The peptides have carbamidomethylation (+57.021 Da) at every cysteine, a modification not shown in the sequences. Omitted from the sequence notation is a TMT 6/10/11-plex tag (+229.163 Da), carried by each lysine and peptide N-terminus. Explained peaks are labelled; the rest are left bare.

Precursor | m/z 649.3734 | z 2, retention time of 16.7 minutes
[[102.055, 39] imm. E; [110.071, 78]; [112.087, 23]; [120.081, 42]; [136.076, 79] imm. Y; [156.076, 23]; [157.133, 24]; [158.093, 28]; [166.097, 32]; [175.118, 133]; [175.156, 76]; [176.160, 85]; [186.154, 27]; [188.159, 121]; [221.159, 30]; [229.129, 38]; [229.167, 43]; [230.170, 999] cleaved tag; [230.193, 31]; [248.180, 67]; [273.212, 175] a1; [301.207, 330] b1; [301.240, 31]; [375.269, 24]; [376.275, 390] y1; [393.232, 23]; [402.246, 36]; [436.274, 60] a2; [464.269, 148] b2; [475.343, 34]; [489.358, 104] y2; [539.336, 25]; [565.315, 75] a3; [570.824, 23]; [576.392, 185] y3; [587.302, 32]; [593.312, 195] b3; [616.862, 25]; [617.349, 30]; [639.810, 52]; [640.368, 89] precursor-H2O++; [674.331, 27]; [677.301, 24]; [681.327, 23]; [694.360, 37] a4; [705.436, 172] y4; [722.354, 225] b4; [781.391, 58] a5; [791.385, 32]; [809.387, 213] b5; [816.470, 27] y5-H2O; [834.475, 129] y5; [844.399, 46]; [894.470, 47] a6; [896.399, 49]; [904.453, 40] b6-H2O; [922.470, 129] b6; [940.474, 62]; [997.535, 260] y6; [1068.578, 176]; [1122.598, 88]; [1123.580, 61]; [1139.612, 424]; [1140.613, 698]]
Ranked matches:
* AYEESLK 0.99
Mods: only the fixed ones; Chemical formula: C53[13C]8H98N10[15N]2O18; Calculated monoisotopic mass: 1296.7331 Da; Precursor mass error: -0.7 ppm; Explained intensity: 59%; Bonds covered: 6 of 6; Protein: Nuclear receptor corepressor 2 (NCOR2, A0A8V1A155); Position in protein: 1493-1499; Protein's organism: Gallus gallus; Precursor neutral mass: 1296.732 Da; Order taken from the database: none

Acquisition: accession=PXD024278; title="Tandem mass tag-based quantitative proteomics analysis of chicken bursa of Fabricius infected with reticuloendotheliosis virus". The material is from Gallus gallus. Sample details: strain: specific-pathogen-free chicken; material: bursa of Fabricius; fraction: 5. Enzyme used for proteolysis: trypsin. Instrument: Q Exactive Plus; fragmentation: HCD.